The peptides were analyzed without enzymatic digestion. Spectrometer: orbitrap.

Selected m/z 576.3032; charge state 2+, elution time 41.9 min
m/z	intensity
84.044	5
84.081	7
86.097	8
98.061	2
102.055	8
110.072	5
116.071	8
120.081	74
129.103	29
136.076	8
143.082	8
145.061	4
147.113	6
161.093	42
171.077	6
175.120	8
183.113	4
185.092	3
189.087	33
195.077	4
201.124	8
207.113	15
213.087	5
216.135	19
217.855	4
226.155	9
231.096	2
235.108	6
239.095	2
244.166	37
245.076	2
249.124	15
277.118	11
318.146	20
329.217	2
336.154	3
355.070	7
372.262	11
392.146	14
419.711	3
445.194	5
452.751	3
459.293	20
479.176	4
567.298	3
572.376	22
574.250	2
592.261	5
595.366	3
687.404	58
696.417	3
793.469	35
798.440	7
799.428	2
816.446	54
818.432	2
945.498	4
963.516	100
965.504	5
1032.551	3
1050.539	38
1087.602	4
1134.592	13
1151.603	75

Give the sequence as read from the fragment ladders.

Precursor m/z 576.3032, charge 2+, neutral mass 1150.592 Da.

y ions in order from the C-terminus, measured from water plus a proton (19.018):
y1 147.113: +128.095 = K
y2 244.166: +97.053 = P
y3 372.262: +128.096 = K
y4 459.293: +87.031 = S
y5 572.376: +113.083 = L/I
y6 687.404: +115.028 = D
y7 816.446: +129.042 = E
y8 963.516: +147.070 = F
y9 1050.539: +87.023 = S
How far from the last y ion to MH+? 101.06 = T

For the b series, read from the N-terminus and start from a proton (1.007):
b2 189.087: +188.080 = a gap (could be G + M, or S + T, in either order)
b3 336.154: +147.067 = F

This spectrum was matched to TSFEDLSKPK, which has a computed mass of 1150.587 Da. The mass differences alone cannot distinguish L from I.

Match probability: 99%
Assignments:
147.113 → y_1
244.166 → y_2
372.262 → y_3
459.293 → y_4
572.376 → y_5
687.404 → y_6
816.446 → y_7
963.516 → y_8
1050.539 → y_9
189.087 → b_2
336.154 → b_3
129.103 → y_1-H2O
226.155 → y_2-H2O
798.440 → y_7-H2O
799.428 → y_7-NH3
945.498 → y_8-H2O
171.077 → b_2-H2O
318.146 → b_3-H2O
161.093 → a_2
567.298 → parent-H2O++
1151.603 → parent
183.113 → internal LS-H2O
201.124 → internal LS
207.113 → internal SF-CO
216.135 → internal SK
235.108 → internal SF
245.076 → internal ED
249.124 → internal FE-CO
277.118 → internal FE
329.217 → internal LSK
392.146 → internal FED
445.194 → internal EDLS
479.176 → internal SFED
84.044 → immonium E-H2O
84.081 → immonium K-NH3
86.097 → immonium L/I
102.055 → immonium E
120.081 → immonium F